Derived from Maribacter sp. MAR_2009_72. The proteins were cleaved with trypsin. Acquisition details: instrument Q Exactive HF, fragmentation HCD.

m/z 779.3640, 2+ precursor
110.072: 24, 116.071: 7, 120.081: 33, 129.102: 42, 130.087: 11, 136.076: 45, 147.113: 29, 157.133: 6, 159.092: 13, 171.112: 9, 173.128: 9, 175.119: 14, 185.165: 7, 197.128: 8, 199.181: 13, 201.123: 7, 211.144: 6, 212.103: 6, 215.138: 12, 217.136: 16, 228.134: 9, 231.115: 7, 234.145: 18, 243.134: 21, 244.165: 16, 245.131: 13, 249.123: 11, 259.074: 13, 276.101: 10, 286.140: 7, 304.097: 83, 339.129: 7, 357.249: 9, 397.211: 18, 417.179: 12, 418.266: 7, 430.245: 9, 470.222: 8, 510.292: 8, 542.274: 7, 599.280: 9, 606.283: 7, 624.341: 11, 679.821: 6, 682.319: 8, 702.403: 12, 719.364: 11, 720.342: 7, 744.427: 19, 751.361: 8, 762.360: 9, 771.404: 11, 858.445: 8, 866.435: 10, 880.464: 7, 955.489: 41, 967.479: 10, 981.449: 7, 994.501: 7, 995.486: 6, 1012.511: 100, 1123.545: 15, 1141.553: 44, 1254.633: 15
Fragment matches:
1012.51,y(9)
304.10,b(3)
136.08,Imm-Y
1141.55,y(10)
129.10,y(1)-H2O
955.49,y(8)
120.08,Imm-F
147.11,y(1)
243.13,internal-LE
234.15,y(2)
397.21,y(3)
217.14,internal-ML-CO
1123.55,y(10)-H2O
1254.63,y(11)
245.13,internal-ML
417.18,b(4)
215.14,internal-LE-CO
771.40,y(6)
130.09,y(1)-NH3
624.34,y(5)
276.10,a(3)
228.13,internal-NL
510.29,y(4)
994.50,y(9)-H2O
995.49,y(9)-NH3
Matches:
1) DGMLEGPSFNLYSK	very high
Mods: none; Calculated monoisotopic mass: 1556.7181 Da; Error: -3.0 ppm; Bonds covered: 10 of 13; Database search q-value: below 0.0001; From protein: 1-(5-phosphoribosyl)-5-[(5-phosphoribosylamino)methylideneamino] imidazole-4-carboxamide isomerase (hisA, A0A1H4RUZ3)